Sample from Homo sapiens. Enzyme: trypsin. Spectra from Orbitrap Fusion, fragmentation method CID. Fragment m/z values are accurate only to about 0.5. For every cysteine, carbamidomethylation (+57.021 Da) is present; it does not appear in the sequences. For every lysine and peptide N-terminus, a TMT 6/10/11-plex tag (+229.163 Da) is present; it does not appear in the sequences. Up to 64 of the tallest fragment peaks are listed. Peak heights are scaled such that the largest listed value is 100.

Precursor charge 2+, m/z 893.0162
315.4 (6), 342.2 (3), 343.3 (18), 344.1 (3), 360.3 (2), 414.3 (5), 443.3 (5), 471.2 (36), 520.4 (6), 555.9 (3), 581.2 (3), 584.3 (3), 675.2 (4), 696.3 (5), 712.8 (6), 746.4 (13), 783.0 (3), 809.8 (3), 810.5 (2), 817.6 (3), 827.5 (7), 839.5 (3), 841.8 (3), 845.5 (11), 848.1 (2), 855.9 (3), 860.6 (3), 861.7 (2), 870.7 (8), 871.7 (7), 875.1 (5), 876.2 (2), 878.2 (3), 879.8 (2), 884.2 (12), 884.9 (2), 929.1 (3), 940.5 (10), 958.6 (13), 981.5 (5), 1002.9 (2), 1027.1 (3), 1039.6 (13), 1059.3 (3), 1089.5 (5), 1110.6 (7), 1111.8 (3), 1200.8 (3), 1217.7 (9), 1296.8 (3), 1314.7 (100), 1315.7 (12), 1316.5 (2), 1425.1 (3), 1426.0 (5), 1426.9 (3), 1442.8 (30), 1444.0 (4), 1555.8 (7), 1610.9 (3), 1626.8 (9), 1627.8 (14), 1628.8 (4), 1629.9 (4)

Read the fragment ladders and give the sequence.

The precursor has m/z 893.0162 and charge 2+, which gives a neutral mass of 1784.018 Da.

y ladder (C-terminus first), start = water + proton (19.018):
y 746.4: +727.4 = an open gap
y 845.5: +99.1 = V
y 958.6: +113.1 = L/I
y 1089.5: +130.9 = M
y 1217.7: +128.2 = Q
y 1314.7: +97.0 = P
y 1442.8: +128.1 = Q
From the last y ion to the whole peptide (MH+): 342.2 = L/I with the terminal +229.16

b ladder as read from the N-terminus, with a proton (1.007) as the base:
b1 343.3: +342.3 = L/I with the terminal +229.16
b2 471.2: +127.9 = Q
b 940.5: +469.3 = an open gap
b 1039.6: +99.1 = V
b 1110.6: +71.0 = A
b 1610.9: +500.3 = an open gap
Step from the final b ion to the whole peptide (MH+ - H2O): 156.1 = R

These steps get as far as LQPQMLVA<gap 500.3>R, leaving the gaps open. L stands for leucine or isoleucine, which have the same mass.

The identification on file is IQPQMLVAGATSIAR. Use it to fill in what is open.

Gap 500.3 -> GATSIA (500.259)
The peptide's calculated mass is 1784.018 Da.

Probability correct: 99%
Marked peaks:
- 1314.7: y13
- 471.2: b2
- 1442.8: y14
- 343.3: b1
- 1039.6: b7
- 746.4: y8
- 958.6: y10
- 1315.7: y13 13C
- 884.2: precursor-H2O++
- 845.5: y9
- 940.5: b6
- 1217.7: y12
- 1110.6: b8
- 315.4: a1
- 1089.5: y11
- 443.3: a2
- 1610.9: b14
- 342.2: y3-NH3
- 810.5: b5-NH3